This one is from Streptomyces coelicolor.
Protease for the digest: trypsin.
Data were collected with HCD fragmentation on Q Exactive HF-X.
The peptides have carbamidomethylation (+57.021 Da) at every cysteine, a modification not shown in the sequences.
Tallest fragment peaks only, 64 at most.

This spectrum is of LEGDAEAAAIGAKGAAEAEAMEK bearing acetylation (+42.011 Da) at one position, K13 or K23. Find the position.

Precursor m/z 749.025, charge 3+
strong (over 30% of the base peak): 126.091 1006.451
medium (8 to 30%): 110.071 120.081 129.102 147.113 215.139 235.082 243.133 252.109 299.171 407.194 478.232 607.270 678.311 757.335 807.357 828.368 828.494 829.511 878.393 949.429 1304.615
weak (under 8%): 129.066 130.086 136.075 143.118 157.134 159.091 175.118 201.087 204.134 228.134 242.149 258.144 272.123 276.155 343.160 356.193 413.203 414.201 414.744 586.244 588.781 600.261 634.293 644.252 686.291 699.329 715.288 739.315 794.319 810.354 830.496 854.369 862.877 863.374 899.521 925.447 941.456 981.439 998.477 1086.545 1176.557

The modification must be on K13, not on K23, to fit y6 at 678.311, y8 at 878.393 and y10 at 1006.451. LEGDAEAAAIGAK(ac)GAAEAEAMEK, with K13 as the site.

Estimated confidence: 0.99
Ions assigned:
126.091: K(ac)-NH3 immonium
129.066: internal GA
129.102: y1-H2O
130.086: y1-NH3
143.118: K(ac) immonium
147.113: y1
201.087: internal AE
215.139: a2
228.134: internal K(ac)G
242.149: internal AK(ac)
243.133: b2
258.144: y2-H2O
272.123: internal AEA
276.155: y2
299.171: internal GAK(ac)
343.160: internal AEAA
356.193: internal GAK(ac)G
407.194: y3
478.232: y4
588.781: y11++
607.270: y5
678.311: y6
686.291: b7
757.335: b8
807.357: y7
810.354: b9-H2O
828.368: b9
878.393: y8
941.456: b10
949.429: y9
998.477: b11
1006.451: y10
1176.557: y11
1304.615: y13